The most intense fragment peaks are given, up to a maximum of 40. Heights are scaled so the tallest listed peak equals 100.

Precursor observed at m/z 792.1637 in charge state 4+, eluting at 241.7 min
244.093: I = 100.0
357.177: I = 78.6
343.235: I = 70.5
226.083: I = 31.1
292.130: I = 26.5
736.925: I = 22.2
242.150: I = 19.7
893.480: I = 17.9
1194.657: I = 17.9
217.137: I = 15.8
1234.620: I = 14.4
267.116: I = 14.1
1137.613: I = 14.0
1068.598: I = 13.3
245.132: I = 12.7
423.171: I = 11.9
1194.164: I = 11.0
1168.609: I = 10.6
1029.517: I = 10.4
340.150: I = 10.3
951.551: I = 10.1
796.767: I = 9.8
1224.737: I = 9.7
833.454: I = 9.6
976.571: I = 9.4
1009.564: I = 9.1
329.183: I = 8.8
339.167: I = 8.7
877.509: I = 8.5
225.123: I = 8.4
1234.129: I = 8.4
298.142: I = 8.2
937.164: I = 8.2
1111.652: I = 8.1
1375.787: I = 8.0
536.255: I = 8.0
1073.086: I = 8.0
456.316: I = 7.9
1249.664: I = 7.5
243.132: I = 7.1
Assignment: NELMYQLEQDHDLQAILQERELLPVK, 0.90
Monoisotopic mass: 3164.6176 Da
Share of listed intensity explained: 77%
Cleavages seen: 12 of 25
Protein: ATP-dependent RNA helicase A (DHX9, Q08211)
Protein's organism: Homo sapiens
Neutral mass: 3164.626 Da
Order taken from the database: N1-E2, Y5-Q6, Q9-D10, H11-I16, Q18-R20, E21-L22, P24-K26
Marked peaks: 343.235 is y3+ | 456.316 is y4+ | 1111.652 is y9+ | 1224.737 is y10+ | 951.551 is y16++ | 1073.086 is y18++ | 1137.613 is y19++ | 1194.164 is y20++ | 893.480 is y22+++ | 937.164 is y23+++ | 244.093 is b2+ | 357.177 is b3+ | 1234.620 is b20++ | 1249.664 is y21-NH3++ | 226.083 is b2-H2O+ | 339.167 is b3-H2O+ | 340.150 is b3-NH3+ | 329.183 is a3+ | 217.137 is int. LM-CO | 242.150 is int. QL | 245.132 is int. LM | 292.130 is int. YQ | 423.171 is int. MYQ | 536.255 is int. LMYQ | 1194.657 is y20++ 13C

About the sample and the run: Species of origin: Homo sapiens. The sample: material: cell line; strain: CAOV3. The protease here was trypsin. Precursor fragmentation: HCD.